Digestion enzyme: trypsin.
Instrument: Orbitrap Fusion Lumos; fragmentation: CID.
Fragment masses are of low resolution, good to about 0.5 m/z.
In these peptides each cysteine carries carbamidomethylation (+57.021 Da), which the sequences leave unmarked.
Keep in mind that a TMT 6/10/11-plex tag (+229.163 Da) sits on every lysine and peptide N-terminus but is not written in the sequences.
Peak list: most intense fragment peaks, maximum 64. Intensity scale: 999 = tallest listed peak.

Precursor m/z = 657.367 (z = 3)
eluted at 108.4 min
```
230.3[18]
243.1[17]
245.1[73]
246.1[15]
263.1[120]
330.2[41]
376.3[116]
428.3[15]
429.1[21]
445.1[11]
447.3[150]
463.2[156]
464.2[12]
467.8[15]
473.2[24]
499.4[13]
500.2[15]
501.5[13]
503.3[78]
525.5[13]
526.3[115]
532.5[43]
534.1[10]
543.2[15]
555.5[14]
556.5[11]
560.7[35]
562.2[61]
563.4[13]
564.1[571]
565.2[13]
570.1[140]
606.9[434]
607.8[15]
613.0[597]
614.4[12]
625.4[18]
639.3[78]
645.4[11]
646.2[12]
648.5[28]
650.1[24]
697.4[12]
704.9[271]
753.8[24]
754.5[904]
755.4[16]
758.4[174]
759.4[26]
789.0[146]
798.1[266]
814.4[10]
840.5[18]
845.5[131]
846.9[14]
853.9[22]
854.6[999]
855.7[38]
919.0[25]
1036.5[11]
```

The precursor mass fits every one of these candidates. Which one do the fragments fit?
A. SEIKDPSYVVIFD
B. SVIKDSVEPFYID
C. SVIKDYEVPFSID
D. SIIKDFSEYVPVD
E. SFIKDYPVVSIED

E, peptide SFIKDYPVVSIED.

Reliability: 0.99
Peak annotations:
  263.1 y2+
  376.3 y3+
  463.2 y4+
  562.2 y5+
  758.4 y7+
  1036.5 y9+
  753.8 y11++
  606.9 b6++
  704.9 b8++
  754.5 b9++
  798.1 b10++
  854.6 b11++
  919.0 b12++
  245.1 y2-H2O+
  789.0 b10-H2O++
  845.5 b11-H2O++
  563.4 y5+ isotope
  759.4 y7+ isotope